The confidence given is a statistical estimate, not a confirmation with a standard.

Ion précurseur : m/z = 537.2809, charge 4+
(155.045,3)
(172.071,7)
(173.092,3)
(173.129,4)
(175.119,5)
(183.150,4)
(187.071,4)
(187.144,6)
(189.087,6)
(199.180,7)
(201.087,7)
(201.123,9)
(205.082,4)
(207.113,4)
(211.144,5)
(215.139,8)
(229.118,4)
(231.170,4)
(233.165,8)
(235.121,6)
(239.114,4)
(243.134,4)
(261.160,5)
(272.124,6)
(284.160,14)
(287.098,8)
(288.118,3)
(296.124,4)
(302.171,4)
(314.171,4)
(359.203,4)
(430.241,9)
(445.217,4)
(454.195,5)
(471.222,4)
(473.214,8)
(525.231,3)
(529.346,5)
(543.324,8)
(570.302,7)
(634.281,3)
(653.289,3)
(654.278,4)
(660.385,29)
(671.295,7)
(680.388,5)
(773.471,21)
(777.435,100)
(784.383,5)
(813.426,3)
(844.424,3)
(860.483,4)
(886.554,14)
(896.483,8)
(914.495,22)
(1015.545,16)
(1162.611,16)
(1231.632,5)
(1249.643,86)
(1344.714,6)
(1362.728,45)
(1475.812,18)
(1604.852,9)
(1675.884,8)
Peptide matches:
1) NGDLAAELLSFTHPHIASPR (secure)
Calculated mass: 2145.0967 Da | Share of listed intensity explained: 73% | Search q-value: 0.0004 | Protein match: CSN12-like protein (NEMVEDRAFT_v1g167736, A7S8I2) | Organism: Nematostella vectensis | Order not shown by the fragments: N1-G2, L4-A5, S18-P19
Fragment annotation: {"155.045": "b2-NH3", "172.071": "b2", "173.092": "internal-AE-CO", "173.129": "internal-LS-CO", "175.119": "y1", "201.087": "internal-AE", "201.123": "internal-LS", "207.113": "y4-NH3(2+)", "215.139": "internal-EL-CO", "229.118": "internal-DL", "239.114": "internal-TH", "243.134": "internal-EL", "272.124": "internal-AAE", "287.098": "b3", "314.171": "internal-AEL", "359.203": "y3", "430.241": "y4", "454.195": "b5-NH3", "471.222": "b5", "473.214": "internal-SFTH", "525.231": "b6-NH3", "543.324": "y5", "653.289": "b7-H2O", "654.278": "b7-NH3", "671.295": "b7", "680.388": "y6", "777.435": "y7", "784.383": "b8", "896.483": "y8-H2O", "914.495": "y8", "1015.545": "y9", "1162.611": "y10", "1231.632": "y11-H2O", "1249.643": "y11", "1344.714": "y12-H2O", "1362.728": "y12", "1475.812": "y13", "1604.852": "y14", "1675.884": "y15"}

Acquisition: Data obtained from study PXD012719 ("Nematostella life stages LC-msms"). The sample was sourced from Nematostella vectensis. Digest: trypsin. The data come from Q Exactive. Where isotope peaks gave a fragment's charge, it was converted to its singly charged m/z.